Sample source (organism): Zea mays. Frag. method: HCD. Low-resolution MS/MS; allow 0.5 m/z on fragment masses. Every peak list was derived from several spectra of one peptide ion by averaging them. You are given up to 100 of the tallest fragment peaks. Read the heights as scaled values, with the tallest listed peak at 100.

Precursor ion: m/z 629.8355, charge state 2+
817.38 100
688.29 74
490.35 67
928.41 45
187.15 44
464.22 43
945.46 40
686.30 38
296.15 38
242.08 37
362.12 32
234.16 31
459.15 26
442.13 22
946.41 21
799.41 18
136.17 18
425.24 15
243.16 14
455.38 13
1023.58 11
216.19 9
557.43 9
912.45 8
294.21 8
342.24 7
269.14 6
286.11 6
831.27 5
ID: EALQEIVNNTK
Match confidence: 0.90
PTMs: none
Monoisotopic mass: 1257.6565 Da
Cleavages seen: 4 of 10
Residues the ladder does not order: E1-L3, I6-N8, N9-K11
Interpreted peaks:
286.11: a3
296.15: b3-H2O
362.12: y3
425.24: b4-NH3
442.13: b4
459.15: y4-NH3
688.29: y6
799.41: y7-H2O
817.38: y7
928.41: y8-NH3
945.46: y8
946.41: y8 M+1